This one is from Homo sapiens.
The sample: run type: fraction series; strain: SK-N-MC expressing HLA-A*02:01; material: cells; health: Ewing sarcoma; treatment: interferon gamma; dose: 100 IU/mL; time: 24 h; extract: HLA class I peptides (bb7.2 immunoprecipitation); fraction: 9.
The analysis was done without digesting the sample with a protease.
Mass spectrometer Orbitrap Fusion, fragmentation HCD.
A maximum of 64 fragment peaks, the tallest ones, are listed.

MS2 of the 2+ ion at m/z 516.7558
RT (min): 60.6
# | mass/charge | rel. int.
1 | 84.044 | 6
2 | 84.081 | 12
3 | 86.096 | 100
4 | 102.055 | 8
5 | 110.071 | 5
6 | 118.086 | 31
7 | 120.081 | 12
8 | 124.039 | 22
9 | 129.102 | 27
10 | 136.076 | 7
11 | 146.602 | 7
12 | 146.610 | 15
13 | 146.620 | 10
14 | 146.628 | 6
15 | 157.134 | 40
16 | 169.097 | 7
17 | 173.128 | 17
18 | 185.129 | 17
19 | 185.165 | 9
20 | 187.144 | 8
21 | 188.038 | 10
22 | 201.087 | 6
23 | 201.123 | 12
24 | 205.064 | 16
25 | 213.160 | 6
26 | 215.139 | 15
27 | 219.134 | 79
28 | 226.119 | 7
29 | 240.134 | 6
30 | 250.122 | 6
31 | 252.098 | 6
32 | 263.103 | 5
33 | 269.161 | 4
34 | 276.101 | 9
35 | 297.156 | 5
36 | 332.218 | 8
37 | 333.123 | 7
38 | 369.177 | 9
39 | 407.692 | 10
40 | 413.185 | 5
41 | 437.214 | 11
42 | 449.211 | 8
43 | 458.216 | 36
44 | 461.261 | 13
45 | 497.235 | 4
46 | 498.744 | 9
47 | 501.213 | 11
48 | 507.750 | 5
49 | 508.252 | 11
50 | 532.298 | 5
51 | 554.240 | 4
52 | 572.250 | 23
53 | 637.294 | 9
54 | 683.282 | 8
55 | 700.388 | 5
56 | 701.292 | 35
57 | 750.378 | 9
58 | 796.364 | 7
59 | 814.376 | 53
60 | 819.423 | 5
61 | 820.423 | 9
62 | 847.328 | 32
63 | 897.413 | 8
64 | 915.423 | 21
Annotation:
y1: 118.086
y2: 219.134
y3: 332.218
y4: 461.261
y5: 532.298
y7: 700.388
b2: 205.064
b3: 276.101
b4: 333.123
b6: 501.213
b7: 572.250
b8: 701.292
b9: 814.376
b10: 915.423
y2-H2O: 201.123
b6-CH4SO: 437.214
b7-CH4SO: 508.252
b7-H2O: 554.240
b8-CH4SO: 637.294
b8-H2O: 683.282
b9-CH4SO: 750.378
b9-H2O: 796.364
b10-H2O: 897.413
precursor-H2O^2+: 507.750
PA internal: 169.097
IT-CO internal: 187.144
AE internal: 201.087
IT internal: 215.139
AGP internal: 226.119
PAA internal: 240.134
AGPA internal: 297.156
PAAE internal: 369.177
Imm-E-H2O: 84.044
Imm-L/I: 86.096
Imm-E: 102.055
Peptide: GM(ox)AGPAAEITV
Chance of being right: 99%
Molecular formula: C43H73N11O16S
Explained intensity: 61%
From protein: Transcription factor E2F4 (E2F4, Q16254)